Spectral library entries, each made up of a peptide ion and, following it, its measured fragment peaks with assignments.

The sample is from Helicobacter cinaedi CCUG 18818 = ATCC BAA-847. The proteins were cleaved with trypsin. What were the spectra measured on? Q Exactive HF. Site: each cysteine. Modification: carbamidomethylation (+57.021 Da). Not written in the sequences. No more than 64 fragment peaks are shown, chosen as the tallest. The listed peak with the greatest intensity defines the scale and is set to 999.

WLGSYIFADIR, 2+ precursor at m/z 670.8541
115.7222 29
120.0811 45 F immonium
129.1026 34
130.0653 158
132.0806 65
136.0755 82 Y immonium
143.1182 62 LG-CO internal
144.0808 45
147.1124 26
159.0917 400 W immonium
168.0820 22
170.0599 138
171.1125 44 LG internal
173.0909 19
173.1288 24
175.1187 163 y1
182.0814 30
187.0868 128
187.1079 44
196.1118 22
198.1267 24
200.1433 228
210.1272 42
213.6930 46
215.1024 58
219.1131 26 FA internal
227.1540 112
228.1342 26
242.1503 33
245.1292 20
255.1491 470
271.1761 37 y2-NH3
272.1756 585 a2
283.1438 64
288.1656 31
288.2028 909 y2
290.1132 54 GSY-H2O internal
300.1702 74 b2
304.0115 72
308.1242 32 GSY internal
312.1699 47
334.1392 27 FAD internal
340.1656 56
347.3061 22
357.1948 29 b3
421.2077 32 LGSY internal
427.1988 23
474.2671 41 y4
557.2672 19
562.2678 36
604.3067 26 y5-NH3
615.3308 20
621.3337 245 y5
734.4175 188 y6
874.3850 21
897.4824 137 y7
984.5153 106 y8
992.4835 38
1023.5224 52 y9-H2O
1025.5107 23
1041.5350 999 y9
1136.5959 24
1154.6245 231 y10
1239.5699 52
Probability correct: 0.99